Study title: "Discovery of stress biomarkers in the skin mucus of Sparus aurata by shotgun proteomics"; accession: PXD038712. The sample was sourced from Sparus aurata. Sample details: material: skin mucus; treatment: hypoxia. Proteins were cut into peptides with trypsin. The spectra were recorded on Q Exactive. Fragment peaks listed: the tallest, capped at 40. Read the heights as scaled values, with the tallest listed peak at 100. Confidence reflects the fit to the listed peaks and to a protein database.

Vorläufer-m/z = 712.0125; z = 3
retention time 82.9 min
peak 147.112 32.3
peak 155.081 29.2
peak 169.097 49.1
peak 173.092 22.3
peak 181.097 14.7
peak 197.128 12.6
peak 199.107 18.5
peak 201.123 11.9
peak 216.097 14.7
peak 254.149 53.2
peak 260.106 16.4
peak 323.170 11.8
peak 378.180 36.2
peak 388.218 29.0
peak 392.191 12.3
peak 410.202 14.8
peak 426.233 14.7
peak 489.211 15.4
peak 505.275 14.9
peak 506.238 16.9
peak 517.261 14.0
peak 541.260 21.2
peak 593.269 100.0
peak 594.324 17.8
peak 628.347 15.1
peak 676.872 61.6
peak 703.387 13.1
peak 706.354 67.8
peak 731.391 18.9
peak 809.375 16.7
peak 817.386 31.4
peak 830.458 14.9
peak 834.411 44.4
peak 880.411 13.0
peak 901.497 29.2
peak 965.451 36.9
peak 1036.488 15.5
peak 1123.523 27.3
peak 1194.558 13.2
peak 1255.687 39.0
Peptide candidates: {"ATVPTINDQASAMQLSQC[Carbamidomethyl]AK": 0.99}
Molecular formula: C87H148N26O32S2
Precursor error: -1.8 ppm
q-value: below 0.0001
Fragment assignments:
147.112	y1+
378.180	y3+
506.238	y4+
593.269	y5+
706.354	y6+
834.411	y7+
965.451	y8+
1036.488	y9+
1123.523	y10+
1194.558	y11+
173.092	b2+
201.123	y2-NH3+
489.211	y4-NH3+
817.386	y7-NH3+
155.081	b2-H2O+
254.149	b3-H2O+
181.097	int. PT-H2O
197.128	int. VP
199.107	int. PT
216.097	int. SQ
260.106	int. MQ
426.233	int. PTIN
541.260	int. PTIND